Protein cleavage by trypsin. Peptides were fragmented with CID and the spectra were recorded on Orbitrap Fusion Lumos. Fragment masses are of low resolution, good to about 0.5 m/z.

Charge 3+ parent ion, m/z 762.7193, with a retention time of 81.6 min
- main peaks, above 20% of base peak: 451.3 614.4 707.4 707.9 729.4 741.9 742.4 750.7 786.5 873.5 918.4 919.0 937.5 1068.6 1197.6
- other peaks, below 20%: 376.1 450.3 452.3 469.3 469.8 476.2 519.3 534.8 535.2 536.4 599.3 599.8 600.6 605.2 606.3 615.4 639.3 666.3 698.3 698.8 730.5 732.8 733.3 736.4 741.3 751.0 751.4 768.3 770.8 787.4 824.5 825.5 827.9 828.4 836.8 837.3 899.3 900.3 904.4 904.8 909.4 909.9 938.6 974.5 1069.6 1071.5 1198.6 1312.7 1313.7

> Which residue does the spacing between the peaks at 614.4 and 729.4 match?
Here the gap is 115.0, a match for aspartate (D) with its residue mass of 115.0.

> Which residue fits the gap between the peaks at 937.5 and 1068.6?
The interval measures 131.1 and matches methionine (M), residue mass 131.0.

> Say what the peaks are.
y1	451.3
y2	614.4
y3	729.4
y4	786.5
y5	873.5
y6	974.5
b2	519.3
b5	824.5
b6	937.5
b6^2	469.3
b7	1068.6
b7^2	534.8
b8	1197.6
b8^2	599.3
b9	1312.7
b10^2	707.4
b11^2	750.7
b13^2	836.8
b14^2	918.4
y7-18	1071.5
y9-18^2	666.3
b10-18^2	698.3
b11-18^2	741.9
b13-18^2	827.9
b14-18^2	909.4
y1 M+1	452.3
y2 M+1	615.4
y3 M+1	730.5
y4 M+1	787.4
b5 M+1	825.5
b6 M+1	938.6
b7 M+1	1069.6
b8 M+1	1198.6
b9 M+1	1313.7

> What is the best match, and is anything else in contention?
1. [TMTpro]-TLSSMIMEDTSGDYK[TMTpro] - very strong

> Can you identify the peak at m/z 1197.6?
Assignment for m/z 1197.6: b8, i.e. the first 8 residues (TLSSMIME), charge 1+.

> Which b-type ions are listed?
b2, b5, b6, b7, b8, b9, b10, b11, b13 and b14.

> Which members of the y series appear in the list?
y1, y2, y3, y4, y5 and y6.

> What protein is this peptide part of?
Annexin A8 (ANXA8, P13928), residues 302 to 316 (not unique: other genes encoding it, 1).